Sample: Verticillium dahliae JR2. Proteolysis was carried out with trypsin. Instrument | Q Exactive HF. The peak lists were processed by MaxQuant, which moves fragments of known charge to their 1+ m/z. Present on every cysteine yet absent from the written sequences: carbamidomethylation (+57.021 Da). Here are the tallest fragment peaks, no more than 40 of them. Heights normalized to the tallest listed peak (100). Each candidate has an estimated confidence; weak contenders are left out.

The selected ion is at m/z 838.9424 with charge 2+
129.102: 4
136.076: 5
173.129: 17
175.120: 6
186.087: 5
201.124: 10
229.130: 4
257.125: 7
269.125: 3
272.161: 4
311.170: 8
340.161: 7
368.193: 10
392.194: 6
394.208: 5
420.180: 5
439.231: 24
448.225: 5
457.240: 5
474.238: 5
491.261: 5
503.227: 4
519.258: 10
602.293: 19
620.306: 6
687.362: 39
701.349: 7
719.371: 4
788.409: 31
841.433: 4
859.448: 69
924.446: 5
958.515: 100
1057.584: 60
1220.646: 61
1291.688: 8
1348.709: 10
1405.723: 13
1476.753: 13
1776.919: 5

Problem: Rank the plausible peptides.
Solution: TVAGGAYVVATPAAAAMR (99%)

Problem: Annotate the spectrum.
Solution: 958.515 (y(10)); 859.448 (y(9)); 1220.646 (y(12)); 1057.584 (y(11)); 687.362 (y(7)); 788.409 (y(8)); 439.231 (b(6)-H2O); 602.293 (b(7)-H2O); 173.129 (a(2)); 1405.723 (y(15)); 1476.753 (y(16)); 201.124 (b(2)); 1348.709 (y(14)); 368.193 (b(5)-H2O); 1291.688 (y(13)); 311.170 (b(4)-H2O); 257.125 (AGGA internal); 175.120 (y(1)); 620.306 (b(7)); 136.076 (imm. Y); 457.240 (b(6)); 186.087 (AGG internal); 272.161 (b(3)); 719.371 (b(8)); 841.433 (y(9)-H2O)

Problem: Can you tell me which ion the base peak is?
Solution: m/z 958.515 is y(10): the last 10 residues (VATPAAAAMR), charge 1+.

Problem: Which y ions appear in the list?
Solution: y1, y7, y8, y9, y10, y11, y12, y13, y14, y15 and y16.

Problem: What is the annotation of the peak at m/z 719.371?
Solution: The annotation at m/z 719.371 is b(8), which stands for the first 8 residues (TVAGGAYV), charge 1+.

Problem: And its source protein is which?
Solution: 60S ribosomal protein L43 (BJF96_g9967, A0A2J8BPJ5), residues 63 to 80.